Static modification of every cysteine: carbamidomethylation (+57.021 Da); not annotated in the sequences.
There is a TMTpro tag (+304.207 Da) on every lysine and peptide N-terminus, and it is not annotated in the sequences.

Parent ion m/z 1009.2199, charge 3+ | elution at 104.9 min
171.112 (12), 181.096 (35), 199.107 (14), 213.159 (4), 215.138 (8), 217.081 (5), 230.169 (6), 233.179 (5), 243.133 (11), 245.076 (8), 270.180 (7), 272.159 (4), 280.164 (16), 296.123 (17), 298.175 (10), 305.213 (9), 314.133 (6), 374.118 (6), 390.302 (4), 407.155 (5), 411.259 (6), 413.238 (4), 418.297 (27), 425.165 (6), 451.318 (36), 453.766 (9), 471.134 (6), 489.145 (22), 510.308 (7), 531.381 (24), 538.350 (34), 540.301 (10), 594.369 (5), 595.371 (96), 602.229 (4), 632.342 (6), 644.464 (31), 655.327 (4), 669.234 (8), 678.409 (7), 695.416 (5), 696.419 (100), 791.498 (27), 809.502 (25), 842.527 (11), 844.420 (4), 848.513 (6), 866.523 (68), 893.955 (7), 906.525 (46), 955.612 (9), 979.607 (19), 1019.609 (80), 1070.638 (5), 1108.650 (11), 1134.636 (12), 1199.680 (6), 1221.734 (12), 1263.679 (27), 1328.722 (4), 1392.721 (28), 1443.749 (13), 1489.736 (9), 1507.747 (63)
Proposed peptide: ILLM(ox)DLN(deam)EEDPTVLELGITGSK (confidence 99%)
Mods: oxidation on M4 and deamidation on N7 | Molecular formula: C121[13C]14H227N25[15N]4O45S | Calculated monoisotopic mass: 3024.6438 Da | Precursor error: -1.9 ppm | Intensity explained: 92% | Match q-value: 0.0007 | Precursor neutral mass: 3024.638 Da | Order not shown by the fragments: P11-V13
Peaks accounted for: 171.112 LG internal, 181.096 PT-H2O internal, 199.107 PT internal, 213.159 VL internal, 215.138 IT internal, 217.081 N(deam)E-CO internal, 243.133 LE internal, 245.076 N(deam)E internal, 272.159 GIT internal, 280.164 PTV-H2O internal, 296.123 DPT-H2O internal, 298.175 PTV internal, 305.213 tag ion, 314.133 DPT internal, 374.118 N(deam)EE internal, 390.302 a1, 411.259 PTVL internal, 413.238 LELG internal, 418.297 b1, 451.318 y1, 489.145 N(deam)EED internal, 531.381 b2, 538.350 y2, 540.301 PTVLE internal, 595.371 y3, 644.464 b3, 678.409 y4-H2O, 696.419 y4, 791.498 b4, 809.502 y5, 842.527 b5-CH4SO, 848.513 y6-H2O, 866.523 y6, 906.525 b5, 955.612 b6-CH4SO, 979.607 y7, 1019.609 b6, 1070.638 b7-CH4SO, 1108.650 y8, 1134.636 b7, 1199.680 b8-CH4SO, 1221.734 y9, 1263.679 b8, 1328.722 b9-CH4SO, 1392.721 b9, 1443.749 b10-CH4SO, 1489.736 b10-H2O, 1507.747 b10

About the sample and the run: Taxonomy: Homo sapiens. Cleavage enzyme: trypsin. The mass spectrometer used was Orbitrap Exploris 480, with HCD as the fragmentation method.